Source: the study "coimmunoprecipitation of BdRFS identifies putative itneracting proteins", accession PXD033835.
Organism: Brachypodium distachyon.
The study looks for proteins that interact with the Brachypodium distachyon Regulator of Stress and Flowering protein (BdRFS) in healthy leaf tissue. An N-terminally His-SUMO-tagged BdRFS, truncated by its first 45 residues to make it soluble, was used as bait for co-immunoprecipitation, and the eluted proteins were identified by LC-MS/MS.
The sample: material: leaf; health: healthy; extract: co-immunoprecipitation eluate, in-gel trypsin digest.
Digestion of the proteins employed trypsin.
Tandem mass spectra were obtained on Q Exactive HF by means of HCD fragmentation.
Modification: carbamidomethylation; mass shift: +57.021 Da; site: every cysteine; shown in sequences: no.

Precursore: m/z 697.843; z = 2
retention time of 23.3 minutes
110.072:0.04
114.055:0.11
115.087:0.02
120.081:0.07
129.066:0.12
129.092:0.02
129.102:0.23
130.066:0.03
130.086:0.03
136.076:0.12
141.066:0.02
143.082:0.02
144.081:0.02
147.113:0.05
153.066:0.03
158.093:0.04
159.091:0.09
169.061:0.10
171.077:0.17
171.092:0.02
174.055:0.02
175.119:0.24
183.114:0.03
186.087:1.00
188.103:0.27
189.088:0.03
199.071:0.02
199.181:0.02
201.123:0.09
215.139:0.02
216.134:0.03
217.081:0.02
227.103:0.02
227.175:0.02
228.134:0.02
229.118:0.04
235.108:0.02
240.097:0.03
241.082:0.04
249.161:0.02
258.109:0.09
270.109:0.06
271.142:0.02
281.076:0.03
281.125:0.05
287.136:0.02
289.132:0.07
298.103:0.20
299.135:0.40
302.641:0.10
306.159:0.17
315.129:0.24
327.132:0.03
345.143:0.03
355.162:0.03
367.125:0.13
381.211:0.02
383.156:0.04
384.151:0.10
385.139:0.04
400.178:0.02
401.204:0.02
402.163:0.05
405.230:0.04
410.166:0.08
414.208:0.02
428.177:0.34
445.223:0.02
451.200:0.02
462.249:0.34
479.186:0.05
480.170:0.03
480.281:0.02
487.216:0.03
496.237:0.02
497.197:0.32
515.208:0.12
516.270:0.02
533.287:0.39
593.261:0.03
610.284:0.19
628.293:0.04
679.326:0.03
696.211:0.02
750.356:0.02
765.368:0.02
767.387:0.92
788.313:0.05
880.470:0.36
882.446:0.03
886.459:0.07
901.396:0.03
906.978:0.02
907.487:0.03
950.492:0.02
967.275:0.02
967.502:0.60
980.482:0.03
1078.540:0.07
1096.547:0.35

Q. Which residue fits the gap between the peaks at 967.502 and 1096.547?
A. Spacing 129.045 -> glutamate (E), residue mass 129.043.

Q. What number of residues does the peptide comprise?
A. Number of residues: 13.

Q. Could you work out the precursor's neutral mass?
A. 1393.671 Da, calculated as (m/z − 1.00728) × 2.

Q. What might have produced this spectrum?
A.
#1 (+42.01)-AGQESLAYAGVMR	high, 99%

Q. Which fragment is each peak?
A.
114.06 b1
129.07 int(AG)
136.08 imm Y
143.08 a2
153.07 b2-H2O
158.09 y1-NH3
171.08 b2
175.12 y1
183.11 int(SL-H2O)
186.09 int(GQ)
189.09 int(ES-CO)
199.07 int(ES-H2O)
201.12 int(SL)
217.08 int(ES)
228.13 int(AGV)
235.11 int(AY)
240.10 int(QE-H2O)
258.11 int(QE)
271.14 a3
281.13 b3-H2O
289.13 y2-NH3
299.14 b3
306.16 y2
315.13 int(GQE)
327.13 int(QES-H2O)
345.14 int(QES)
401.20 int(ESLA)
402.16 int(GQES)
405.23 y3
410.17 b4-H2O
428.18 b4
445.22 y4-NH3
462.25 y4
487.22 a5
497.20 b5-H2O
515.21 b5
533.29 y5
610.28 b6-H2O
628.29 b6
679.33 y6-NH3
750.36 y7-NH3
767.39 y7
880.47 y8
967.50 y9
1078.54 y10-H2O
1096.55 y10

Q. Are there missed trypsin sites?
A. It has none.

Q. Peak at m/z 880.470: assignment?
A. m/z: 880.470 | Ion: y8 | Description: the last 8 residues (LAYAGVMR), charge 1+